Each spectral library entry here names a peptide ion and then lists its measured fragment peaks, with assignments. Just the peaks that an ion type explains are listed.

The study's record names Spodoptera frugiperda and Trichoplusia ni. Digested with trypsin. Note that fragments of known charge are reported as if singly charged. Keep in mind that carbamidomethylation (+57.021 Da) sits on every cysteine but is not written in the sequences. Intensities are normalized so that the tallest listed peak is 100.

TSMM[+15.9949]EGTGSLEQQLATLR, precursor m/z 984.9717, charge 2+
175.120 = 15 (y1)
189.086 = 5 (b2)
249.091 = 2 (int. M[+15.9949]E-CO)
259.075 = 2 (int. M[+15.9949]E-H2O)
277.085 = 9 (int. M[+15.9949]E)
279.083 = 9 (int. MM[+15.9949])
288.205 = 8 (y2)
302.117 = 14 (b3-H2O)
320.127 = 7 (b3)
334.107 = 5 (int. M[+15.9949]EG)
348.105 = 2 (int. SMM[+15.9949]-H2O)
366.115 = 2 (int. SMM[+15.9949])
389.251 = 21 (y3)
408.125 = 7 (int. MM[+15.9949]E)
449.150 = 2 (b4-H2O)
460.288 = 28 (y4)
467.163 = 12 (b4)
532.208 = 4 (b5-CH4SO)
573.370 = 16 (y5)
589.229 = 4 (b6-CH4SO)
596.210 = 4 (b5)
684.403 = 1 (y6-NH3)
690.281 = 2 (b7-CH4SO)
701.428 = 20 (y6)
736.265 = 2 (b7-H2O)
793.289 = 1 (b8-H2O)
812.471 = 3 (y7-NH3)
829.492 = 34 (y7)
940.514 = 3 (y8-H2O)
941.503 = 1 (y8-NH3)
952.969 = 3 (precursor-CH4SO++)
958.533 = 44 (y8)
1071.617 = 37 (y9)
1158.649 = 39 (y10)
1197.649 = 9 (y11-H2O)
1215.671 = 97 (y11)
1298.706 = 2 (y12-H2O)
1299.687 = 1 (y12-NH3)
1316.719 = 48 (y12)
1355.726 = 11 (y13-H2O)
1373.738 = 100 (y13)
1484.770 = 11 (y14-H2O)
1502.782 = 67 (y14)
1649.822 = 5 (y15)
Certainty: confident, 99%

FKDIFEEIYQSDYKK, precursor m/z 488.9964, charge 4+
120.081 = 51 (immonium F)
129.103 = 21 (y1-H2O)
130.086 = 2 (y1-NH3)
136.076 = 51 (immonium Y)
147.113 = 6 (y1)
215.139 = 15 (int. EI-CO)
219.640 = 4 (y3++)
231.097 = 6 (int. EE-CO)
241.083 = 5 (int. EE-H2O)
243.133 = 2 (int. EI)
249.125 = 2 (int. FE-CO)
259.094 = 10 (int. EE)
275.208 = 6 (y2)
276.170 = 5 (b2)
277.119 = 6 (int. FE)
277.153 = 4 (y4++)
292.129 = 9 (int. YQ)
292.167 = 6 (int. YK)
373.186 = 2 (b3-H2O)
375.691 = 2 (y6-H2O++)
384.698 = 2 (y6++)
391.197 = 15 (b3)
438.272 = 13 (y3)
476.288 = 7 (a4)
504.281 = 18 (b4)
553.296 = 6 (y4)
578.286 = 9 (y9-H2O++)
623.355 = 15 (a5)
640.332 = 46 (y5)
651.353 = 8 (b5)
750.375 = 5 (y6-H2O)
751.369 = 39 (y6-NH3)
768.391 = 32 (y6)
780.390 = 5 (b6)
909.429 = 8 (b7)
913.445 = 2 (y7-H2O)
914.446 = 2 (y7-H2O 13C)
931.453 = 100 (y7)
1044.542 = 18 (y8)
1173.586 = 5 (y9)
1284.610 = 14 (y10-H2O)
Certainty: confident, 99%